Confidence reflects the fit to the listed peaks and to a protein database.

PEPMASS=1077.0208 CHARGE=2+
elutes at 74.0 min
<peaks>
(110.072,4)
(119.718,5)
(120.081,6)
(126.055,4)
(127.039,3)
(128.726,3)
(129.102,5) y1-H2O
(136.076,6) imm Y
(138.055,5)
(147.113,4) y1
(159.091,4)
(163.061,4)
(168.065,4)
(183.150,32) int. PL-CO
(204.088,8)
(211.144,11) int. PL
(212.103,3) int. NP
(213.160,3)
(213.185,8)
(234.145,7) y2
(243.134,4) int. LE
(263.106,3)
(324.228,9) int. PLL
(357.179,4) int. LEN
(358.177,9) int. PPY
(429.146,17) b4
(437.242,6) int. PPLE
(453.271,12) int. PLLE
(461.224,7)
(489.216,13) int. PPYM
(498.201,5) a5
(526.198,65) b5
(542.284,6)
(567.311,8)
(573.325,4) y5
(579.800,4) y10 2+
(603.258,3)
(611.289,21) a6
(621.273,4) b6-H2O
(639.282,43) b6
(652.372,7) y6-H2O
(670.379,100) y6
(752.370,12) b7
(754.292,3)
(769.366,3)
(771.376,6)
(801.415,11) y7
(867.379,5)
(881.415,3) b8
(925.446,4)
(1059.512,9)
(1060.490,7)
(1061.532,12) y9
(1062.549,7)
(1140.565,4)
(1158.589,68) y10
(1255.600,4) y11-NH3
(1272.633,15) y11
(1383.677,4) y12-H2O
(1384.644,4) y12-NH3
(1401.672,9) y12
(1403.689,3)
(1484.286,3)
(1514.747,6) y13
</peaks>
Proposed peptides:
#1 C(pyrocam)LGDPLLENPPYMPPLESK 0.70
Neutral mass: 2152.027 Da

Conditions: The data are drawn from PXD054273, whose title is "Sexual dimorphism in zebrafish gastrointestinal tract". The sample originates from Danio rerio. Sample conditions: material: gastrointestinal tract. Cleavage enzyme: trypsin. Fragment spectra were generated by HCD and measured on Q Exactive HF.